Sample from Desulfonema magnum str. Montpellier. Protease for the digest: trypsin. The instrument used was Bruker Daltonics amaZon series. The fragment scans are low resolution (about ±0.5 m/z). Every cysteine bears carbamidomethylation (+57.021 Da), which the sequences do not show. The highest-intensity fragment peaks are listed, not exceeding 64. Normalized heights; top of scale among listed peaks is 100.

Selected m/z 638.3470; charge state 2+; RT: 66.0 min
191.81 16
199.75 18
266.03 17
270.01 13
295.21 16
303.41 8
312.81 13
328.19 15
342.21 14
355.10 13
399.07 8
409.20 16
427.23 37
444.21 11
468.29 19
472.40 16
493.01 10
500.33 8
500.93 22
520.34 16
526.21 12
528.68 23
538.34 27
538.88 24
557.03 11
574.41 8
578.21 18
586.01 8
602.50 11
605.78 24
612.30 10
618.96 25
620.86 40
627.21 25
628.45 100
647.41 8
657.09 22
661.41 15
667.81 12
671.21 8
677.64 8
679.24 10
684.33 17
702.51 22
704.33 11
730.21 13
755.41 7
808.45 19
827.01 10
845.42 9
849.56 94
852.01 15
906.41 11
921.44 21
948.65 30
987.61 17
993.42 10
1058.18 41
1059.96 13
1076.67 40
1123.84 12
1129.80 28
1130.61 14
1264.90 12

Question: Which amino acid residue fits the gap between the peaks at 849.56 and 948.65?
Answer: The interval measures 99.09 and matches valine (V), residue mass 99.07.

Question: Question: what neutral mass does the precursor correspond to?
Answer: 1274.679 Da, calculated as (m/z − 1.00728) × 2.

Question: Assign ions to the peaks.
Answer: 355.10 (y3 +AHK) | 468.29 (y4 +I) | 702.51 (y6 +AY) | 849.56 (y7 +F) | 948.65 (y8 +V) | 1076.67 (y9 +Q) | 538.88 (y9^2) | 328.19 (b3 +AQQ) | 427.23 (b4 +V) | 574.41 (b5 +F) | 808.45 (b7 +AY) | 921.44 (b8 +I) | 1129.80 (b10 +AH) | 409.20 (b4-H2O) | 628.45 (b6-NH3) | 399.07 (a4) | 1130.61 (b10 13C)

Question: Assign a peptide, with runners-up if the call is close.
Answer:
1) AQQVFAYIAHK | secure, 99%

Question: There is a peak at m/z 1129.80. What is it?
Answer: The m/z 1129.80 peak is b10, meaning the first 10 residues (AQQVFAYIAH), charge 1+.

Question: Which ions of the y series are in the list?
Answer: y3, y4, y6, y7, y8 and y9.

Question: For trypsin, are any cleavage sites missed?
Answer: None were missed.

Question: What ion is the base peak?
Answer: The ion observed at m/z 628.45 is b6-NH3. It represents the first 6 residues (AQQVFA), charge 1+ after loss of ammonia.